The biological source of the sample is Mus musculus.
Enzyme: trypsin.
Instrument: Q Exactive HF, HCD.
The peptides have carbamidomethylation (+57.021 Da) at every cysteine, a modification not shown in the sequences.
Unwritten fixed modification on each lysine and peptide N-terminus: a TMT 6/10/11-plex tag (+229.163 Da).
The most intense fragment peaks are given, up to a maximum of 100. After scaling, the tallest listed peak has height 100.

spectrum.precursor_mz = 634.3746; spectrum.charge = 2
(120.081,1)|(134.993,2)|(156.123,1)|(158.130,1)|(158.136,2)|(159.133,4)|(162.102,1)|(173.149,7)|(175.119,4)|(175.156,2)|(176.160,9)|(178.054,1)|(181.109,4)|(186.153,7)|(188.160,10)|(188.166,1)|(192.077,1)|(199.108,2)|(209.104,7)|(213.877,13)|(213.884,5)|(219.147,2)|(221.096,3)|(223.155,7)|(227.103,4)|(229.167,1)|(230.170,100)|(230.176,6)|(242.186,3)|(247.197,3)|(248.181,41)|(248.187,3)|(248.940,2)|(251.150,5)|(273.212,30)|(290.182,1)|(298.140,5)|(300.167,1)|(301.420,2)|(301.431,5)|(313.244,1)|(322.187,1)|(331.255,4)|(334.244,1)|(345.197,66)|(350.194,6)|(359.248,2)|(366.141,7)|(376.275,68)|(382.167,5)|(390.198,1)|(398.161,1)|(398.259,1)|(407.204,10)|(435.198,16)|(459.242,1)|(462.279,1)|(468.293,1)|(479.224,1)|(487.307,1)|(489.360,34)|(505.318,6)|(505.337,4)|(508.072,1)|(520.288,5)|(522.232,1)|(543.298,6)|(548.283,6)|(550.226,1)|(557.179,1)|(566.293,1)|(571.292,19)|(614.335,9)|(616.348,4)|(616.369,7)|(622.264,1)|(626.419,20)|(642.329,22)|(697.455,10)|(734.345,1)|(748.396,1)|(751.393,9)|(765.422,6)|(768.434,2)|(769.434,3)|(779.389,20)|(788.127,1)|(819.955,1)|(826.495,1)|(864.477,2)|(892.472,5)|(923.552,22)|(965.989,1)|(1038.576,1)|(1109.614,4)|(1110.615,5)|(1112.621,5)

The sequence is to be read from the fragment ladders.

The precursor's neutral mass is 1266.735 Da, given m/z 634.3746 and charge 2+.

y series, C-terminal residue first, counted from water plus a proton (19.018):
y1 376.275: +357.257 = K(+229.16)
y2 489.360: +113.085 = L/I
y3 626.419: +137.059 = H
y4 697.455: +71.036 = A
y5 826.495: +129.040 = E
y6 923.552: +97.057 = P
Interval from the last y ion to the full peptide (MH+): 344.19 = D with the terminal +229.16

The b ions, taken from the N-terminus, build up from a proton (1.007):
b1 345.197: +344.190 = D with the terminal +229.16
b3 571.292: +226.095 = tentatively E + P, order unknown
b4 642.329: +71.037 = A
b5 779.389: +137.060 = H
b6 892.472: +113.083 = L/I
What remains between the final b ion and the whole peptide (MH+, less water)? 357.26 = K(+229.16)

The matching peptide is DPEAHIK; 1266.734 Da is its calculated mass. The ladders do not distinguish L from I.

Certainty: 0.99
What each peak is: 230.170 [tag ion] | 376.275 [y1] | 345.197 [b1] | 489.360 [y2] | 923.552 [y6] | 642.329 [b4] | 626.419 [y3] | 779.389 [b5] | 571.292 [b3] | 435.198 [int(PEAH)] | 697.455 [y4] | 751.393 [a5] | 614.335 [a4] | 543.298 [a3] | 548.283 [int(PEAHI)] | 892.472 [b6] | 298.140 [int(PEA)] | 359.248 [y1-17] | 864.477 [a6] | 390.198 [b5(2+)] | 826.495 [y5] | 322.187 [int(AHI)] | 462.279 [y6(2+)]